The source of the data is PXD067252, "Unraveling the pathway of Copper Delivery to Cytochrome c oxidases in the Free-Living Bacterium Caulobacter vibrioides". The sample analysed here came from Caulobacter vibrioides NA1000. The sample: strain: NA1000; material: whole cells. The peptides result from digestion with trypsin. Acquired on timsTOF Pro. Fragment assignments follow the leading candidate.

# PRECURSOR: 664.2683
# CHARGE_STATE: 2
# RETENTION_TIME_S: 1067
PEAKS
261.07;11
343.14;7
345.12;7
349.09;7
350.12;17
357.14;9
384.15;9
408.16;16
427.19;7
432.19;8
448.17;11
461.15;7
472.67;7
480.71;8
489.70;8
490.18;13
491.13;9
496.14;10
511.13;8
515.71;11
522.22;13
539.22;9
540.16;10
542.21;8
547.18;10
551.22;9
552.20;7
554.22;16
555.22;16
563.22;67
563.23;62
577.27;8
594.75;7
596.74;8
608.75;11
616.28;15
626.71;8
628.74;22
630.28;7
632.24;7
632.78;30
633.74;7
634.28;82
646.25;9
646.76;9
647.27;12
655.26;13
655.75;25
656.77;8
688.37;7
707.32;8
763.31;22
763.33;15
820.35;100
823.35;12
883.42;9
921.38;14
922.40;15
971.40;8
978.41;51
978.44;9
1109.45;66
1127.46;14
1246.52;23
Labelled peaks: 634.28 y6; 763.31 y7 +E; 820.35 y8 +G; 921.38 y9 +T; 978.41 y10 +G; 489.70 y10^2; 1109.45 y11 +M; 555.22 y11^2; 628.74 y12^2 +M[Oxidation]; 350.12 b3 +AM[Oxidation]M; 616.28 y6-H2O; 480.71 y10-H2O^2; 490.18 b5-H2O; 655.26 p-H2O^2; 655.75 p-NH3^2
Likeliest peptide: AM[Oxidation]MGTGEGTGEDR
Confidence: 0.85
Other possibilities: AMM[Oxidation]GTGEGTGEDR, probability 0.15
Localization is not certain.
Mods: oxidation on M2 | Elemental formula: C49H82N16O23S2 | Calculated mass: 1326.5180 Da | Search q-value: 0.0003